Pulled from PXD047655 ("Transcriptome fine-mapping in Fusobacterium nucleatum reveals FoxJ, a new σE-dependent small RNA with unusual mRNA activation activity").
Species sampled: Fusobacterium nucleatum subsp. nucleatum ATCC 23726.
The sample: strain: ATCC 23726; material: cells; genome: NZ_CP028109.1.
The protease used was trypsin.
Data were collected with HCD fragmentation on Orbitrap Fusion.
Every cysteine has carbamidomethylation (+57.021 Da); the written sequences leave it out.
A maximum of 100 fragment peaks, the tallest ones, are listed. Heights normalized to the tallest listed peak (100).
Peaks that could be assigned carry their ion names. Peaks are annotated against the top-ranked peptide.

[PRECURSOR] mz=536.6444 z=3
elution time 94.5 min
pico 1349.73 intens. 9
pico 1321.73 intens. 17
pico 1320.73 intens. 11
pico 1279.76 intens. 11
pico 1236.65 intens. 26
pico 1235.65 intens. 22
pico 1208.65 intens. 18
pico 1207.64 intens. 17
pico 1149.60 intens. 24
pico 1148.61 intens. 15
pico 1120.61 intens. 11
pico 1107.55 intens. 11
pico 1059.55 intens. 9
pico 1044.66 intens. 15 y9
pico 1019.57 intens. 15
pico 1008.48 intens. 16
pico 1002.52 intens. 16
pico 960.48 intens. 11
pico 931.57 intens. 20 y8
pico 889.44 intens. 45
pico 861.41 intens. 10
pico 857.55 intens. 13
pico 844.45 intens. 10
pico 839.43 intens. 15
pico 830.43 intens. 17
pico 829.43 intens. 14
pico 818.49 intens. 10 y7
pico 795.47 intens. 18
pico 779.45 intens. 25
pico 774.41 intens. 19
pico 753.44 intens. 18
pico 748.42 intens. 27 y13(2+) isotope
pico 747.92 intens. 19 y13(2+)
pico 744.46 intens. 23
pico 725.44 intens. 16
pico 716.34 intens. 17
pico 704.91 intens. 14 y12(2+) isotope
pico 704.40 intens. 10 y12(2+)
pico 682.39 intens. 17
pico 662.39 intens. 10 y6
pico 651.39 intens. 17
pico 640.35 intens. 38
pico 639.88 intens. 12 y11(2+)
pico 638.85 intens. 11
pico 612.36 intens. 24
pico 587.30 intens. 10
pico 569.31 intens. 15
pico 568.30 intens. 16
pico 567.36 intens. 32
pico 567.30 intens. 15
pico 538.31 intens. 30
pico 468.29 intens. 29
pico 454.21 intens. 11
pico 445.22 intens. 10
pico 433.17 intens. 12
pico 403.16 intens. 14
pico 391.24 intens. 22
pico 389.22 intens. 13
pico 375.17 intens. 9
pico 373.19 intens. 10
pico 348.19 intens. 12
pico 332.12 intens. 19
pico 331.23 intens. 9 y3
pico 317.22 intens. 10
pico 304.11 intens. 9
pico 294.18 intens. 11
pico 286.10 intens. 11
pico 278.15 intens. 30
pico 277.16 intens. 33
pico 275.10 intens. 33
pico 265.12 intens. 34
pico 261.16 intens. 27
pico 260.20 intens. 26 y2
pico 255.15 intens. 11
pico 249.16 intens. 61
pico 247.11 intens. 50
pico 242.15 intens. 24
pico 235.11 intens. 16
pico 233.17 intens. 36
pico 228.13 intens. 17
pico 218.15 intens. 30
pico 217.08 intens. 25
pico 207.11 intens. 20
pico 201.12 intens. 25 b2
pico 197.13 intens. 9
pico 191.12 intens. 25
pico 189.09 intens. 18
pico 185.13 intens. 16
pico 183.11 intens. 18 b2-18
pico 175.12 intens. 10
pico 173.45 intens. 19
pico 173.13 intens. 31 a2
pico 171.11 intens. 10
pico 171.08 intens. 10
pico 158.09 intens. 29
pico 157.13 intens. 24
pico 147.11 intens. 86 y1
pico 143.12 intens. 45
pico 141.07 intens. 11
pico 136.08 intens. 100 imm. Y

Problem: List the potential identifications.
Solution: LSESFILRPYAALK
Reliability: 99%
Not ruled out: none in contention